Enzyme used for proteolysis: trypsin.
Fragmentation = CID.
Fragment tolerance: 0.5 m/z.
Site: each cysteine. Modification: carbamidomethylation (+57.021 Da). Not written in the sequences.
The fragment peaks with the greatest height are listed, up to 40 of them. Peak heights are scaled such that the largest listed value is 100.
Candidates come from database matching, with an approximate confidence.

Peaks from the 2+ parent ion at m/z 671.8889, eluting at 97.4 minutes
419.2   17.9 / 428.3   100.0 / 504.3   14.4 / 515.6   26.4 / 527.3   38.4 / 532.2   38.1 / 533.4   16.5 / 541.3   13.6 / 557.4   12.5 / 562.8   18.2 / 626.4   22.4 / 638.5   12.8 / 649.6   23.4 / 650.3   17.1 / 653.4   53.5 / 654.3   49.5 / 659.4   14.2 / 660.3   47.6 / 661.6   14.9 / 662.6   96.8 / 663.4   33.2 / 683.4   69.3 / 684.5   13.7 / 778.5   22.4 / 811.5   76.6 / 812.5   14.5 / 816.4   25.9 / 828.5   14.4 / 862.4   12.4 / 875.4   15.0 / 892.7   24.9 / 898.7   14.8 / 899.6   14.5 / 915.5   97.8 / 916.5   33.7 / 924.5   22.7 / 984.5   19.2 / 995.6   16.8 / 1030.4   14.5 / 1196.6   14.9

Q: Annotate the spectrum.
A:
| m/z | ion |
|---|---|
| 419.2 | b4 |
| 428.3 | y4 |
| 504.3 | a5 |
| 527.3 | y5 |
| 532.2 | b5 |
| 533.4 | b5 iso1 |
| 562.8 | y11++ |
| 626.4 | y6 |
| 660.3 | b6 |
| 662.6 | parent-H2O++ |
| 683.4 | y7 |
| 684.5 | y7 iso1 |
| 811.5 | y8 |
| 812.5 | y8 iso1 |
| 816.4 | b8 |
| 915.5 | b9 |
| 916.5 | b9 iso1 |
| 924.5 | y9 |
| 995.6 | y10 |
| 1196.6 | b12 |

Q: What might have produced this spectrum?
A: FAEAIQGVVPLAK, 99%

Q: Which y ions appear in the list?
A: y4, y5, y6, y7, y8, y9, y10 and y11.

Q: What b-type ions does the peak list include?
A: b4, b5, b6, b8, b9 and b12.